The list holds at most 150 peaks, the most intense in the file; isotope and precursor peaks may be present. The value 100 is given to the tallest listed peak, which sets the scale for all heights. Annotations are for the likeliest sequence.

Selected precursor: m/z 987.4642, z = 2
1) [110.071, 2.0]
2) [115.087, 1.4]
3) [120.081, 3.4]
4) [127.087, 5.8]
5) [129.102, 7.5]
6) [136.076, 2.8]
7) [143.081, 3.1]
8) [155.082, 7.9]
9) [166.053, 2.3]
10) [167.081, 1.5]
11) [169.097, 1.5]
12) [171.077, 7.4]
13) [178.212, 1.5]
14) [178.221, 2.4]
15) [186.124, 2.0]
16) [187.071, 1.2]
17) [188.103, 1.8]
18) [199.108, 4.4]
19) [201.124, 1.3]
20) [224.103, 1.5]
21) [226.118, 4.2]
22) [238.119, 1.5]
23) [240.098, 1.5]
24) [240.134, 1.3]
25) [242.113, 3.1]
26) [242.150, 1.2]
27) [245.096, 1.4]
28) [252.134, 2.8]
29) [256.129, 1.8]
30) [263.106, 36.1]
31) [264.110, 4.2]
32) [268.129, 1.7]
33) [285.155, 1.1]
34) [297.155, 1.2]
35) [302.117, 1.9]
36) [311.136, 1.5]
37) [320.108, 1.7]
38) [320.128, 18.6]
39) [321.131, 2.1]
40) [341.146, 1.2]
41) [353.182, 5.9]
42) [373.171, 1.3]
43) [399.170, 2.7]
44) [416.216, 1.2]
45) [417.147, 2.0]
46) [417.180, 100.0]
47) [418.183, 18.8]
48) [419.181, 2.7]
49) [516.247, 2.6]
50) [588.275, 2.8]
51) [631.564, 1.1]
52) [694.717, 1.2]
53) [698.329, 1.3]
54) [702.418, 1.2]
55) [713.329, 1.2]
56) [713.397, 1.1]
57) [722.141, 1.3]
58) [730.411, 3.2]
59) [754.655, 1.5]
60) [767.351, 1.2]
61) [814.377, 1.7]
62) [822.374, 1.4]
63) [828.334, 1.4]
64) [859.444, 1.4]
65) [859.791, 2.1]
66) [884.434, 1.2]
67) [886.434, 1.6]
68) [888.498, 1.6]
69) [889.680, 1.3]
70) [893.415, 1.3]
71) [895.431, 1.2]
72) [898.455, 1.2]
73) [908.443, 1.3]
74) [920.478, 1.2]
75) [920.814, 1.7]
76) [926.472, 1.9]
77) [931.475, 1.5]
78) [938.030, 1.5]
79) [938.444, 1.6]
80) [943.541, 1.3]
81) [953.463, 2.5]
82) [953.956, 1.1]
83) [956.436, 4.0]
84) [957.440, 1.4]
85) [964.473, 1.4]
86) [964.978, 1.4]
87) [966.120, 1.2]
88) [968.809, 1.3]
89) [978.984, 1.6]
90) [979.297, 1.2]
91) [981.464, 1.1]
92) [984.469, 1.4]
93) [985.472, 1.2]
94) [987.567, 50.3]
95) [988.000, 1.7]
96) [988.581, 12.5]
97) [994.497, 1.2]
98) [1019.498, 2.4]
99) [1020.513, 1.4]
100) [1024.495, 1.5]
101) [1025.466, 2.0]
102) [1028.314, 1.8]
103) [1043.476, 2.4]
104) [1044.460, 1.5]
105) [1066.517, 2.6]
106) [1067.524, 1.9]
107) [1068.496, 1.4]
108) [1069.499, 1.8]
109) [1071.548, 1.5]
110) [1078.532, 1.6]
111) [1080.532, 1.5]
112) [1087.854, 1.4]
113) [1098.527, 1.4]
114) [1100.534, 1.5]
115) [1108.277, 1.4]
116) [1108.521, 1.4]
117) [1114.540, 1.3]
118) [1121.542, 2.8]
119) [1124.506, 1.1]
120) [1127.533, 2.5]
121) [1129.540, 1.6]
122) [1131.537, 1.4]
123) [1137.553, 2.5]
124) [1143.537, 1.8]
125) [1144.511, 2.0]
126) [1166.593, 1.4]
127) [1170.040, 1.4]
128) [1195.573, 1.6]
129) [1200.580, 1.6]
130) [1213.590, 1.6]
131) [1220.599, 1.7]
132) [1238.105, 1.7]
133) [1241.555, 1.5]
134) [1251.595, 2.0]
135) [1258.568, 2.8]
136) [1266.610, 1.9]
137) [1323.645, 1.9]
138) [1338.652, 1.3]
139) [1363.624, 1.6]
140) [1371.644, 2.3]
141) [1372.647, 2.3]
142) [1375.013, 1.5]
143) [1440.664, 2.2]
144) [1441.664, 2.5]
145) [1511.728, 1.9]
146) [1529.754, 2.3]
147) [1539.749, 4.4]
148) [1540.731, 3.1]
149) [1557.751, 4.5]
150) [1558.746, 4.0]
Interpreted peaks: int(PG-CO) 127.087, immonium Y 136.076, int(PG) 155.082, y1+ 166.053, y2-CH4SO+ 199.108, b2+ 201.124, y2-H2O+ 245.096, int(PGP) 252.134, y3-CH4SO+ 256.129, y2+ 263.106, y2+ iso1 264.110, y3-H2O+ 302.117, y3+ 320.128, y3+ iso1 321.131, y4-CH4SO+ 353.182, int(DEK) 373.171, y4-H2O+ 399.170, y4+ 417.180, y4+ iso1 418.183, y5+ 516.247, b7+ 828.334, b8+ 956.436, b8+ iso1 957.440, b9-H2O+ 1025.466, b9+ 1043.476, b10+ 1144.511, b12+ 1258.568, b13+ 1371.644, b13+ iso1 1372.647, b14-H2O+ 1440.664, b14-H2O+ iso1 1441.664, a15+ 1529.754, b15-NH3+ 1540.731, b15+ 1557.751, b15+ iso1 1558.746
Proposed peptide: LSYGYDEKSTGGISVPGPM[+15.9949] (confidence 0.99)
Calculated mass: 1972.9088 Da
Precursor mass error: +2.6 ppm
Explained intensity: 50%
From protein: Collagen alpha-1(I) chain (COL1A1, P02452)
Position in protein: 163-181
Protein's organism: Homo sapiens
Observed mass: 1972.914 Da
Residues the ladder does not order: L1-S2, Y3-E7

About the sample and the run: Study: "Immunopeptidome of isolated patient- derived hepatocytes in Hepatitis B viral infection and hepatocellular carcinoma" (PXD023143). Species: Homo sapiens. Experimental condition: extract: HLA-I bound peptides (immunoprecipitation). The peptides were analyzed without enzymatic digestion. MS2 spectra: HCD, acquired on Orbitrap Fusion Lumos.